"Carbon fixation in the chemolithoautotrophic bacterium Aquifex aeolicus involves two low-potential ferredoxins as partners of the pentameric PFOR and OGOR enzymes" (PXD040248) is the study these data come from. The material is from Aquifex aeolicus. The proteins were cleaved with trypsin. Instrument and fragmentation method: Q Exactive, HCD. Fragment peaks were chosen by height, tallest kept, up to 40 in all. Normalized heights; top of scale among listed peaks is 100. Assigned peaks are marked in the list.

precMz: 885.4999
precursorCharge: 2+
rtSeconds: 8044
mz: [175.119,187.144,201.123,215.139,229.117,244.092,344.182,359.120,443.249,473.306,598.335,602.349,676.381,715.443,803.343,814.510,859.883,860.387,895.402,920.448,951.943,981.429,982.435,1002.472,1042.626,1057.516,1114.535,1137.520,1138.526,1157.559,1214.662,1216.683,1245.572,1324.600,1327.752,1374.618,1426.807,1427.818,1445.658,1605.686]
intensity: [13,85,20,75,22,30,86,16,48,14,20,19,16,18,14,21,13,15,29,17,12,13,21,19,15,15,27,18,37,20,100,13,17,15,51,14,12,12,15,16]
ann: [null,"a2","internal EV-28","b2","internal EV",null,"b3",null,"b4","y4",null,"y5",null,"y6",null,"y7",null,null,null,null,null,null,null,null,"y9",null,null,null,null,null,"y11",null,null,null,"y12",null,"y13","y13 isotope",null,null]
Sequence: TIEVIGDDIVIEQVVK
Posterior probability: 99%
Mods: none; Formula: C79H136N18O27; Calculated mass: 1768.9822 Da; Precursor mass error: +1.7 ppm; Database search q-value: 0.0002; Source protein: Acetolactate synthase small subunit (ilvH, O67703); Protein positions: 72-87; Organism: Aquifex aeolicus; Measured neutral mass: 1768.985 Da; Order not fixed by the main ion series: T1-I2, G6-D7, D8-I9, Q13-K16